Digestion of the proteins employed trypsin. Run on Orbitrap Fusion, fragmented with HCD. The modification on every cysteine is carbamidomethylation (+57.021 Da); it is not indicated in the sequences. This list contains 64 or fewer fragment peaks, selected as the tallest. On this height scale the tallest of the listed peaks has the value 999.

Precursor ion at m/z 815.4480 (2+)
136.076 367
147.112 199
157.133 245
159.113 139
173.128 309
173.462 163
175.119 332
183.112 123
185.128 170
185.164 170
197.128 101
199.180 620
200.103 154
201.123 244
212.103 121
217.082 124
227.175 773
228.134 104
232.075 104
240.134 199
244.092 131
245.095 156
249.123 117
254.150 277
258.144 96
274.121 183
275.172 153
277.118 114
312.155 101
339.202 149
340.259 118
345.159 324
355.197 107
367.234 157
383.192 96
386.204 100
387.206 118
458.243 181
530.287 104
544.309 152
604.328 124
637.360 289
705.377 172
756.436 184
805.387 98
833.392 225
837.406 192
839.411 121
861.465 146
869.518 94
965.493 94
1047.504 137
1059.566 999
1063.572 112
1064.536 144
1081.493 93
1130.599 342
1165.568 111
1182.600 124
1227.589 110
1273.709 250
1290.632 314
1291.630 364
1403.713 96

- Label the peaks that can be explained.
  y1 +K at 147.11, y2 +Q at 275.17, y5 +SIE at 604.33, y6 +T at 705.38, y8 +GV at 861.47, y10 +PT at 1059.57, y10²⁺ at 530.29, y11 +A at 1130.60, y12 +C at 1290.63, y13 +I at 1403.71, b2 +IL at 227.18, b3 +I at 340.26, y2-NH3 at 258.14, y3-H2O at 386.20, a2 at 199.18, int. ICA at 345.16, int. PTGV at 355.20, int. LIC at 387.21, int. LICA at 458.24, y12 iso1 at 1291.63

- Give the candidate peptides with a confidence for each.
  ILICAPTGVTSIEQK, secure

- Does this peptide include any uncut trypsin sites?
  Count: 0.

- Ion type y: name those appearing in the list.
  y1, y2, y5, y6, y8, y10, y11, y12 and y13.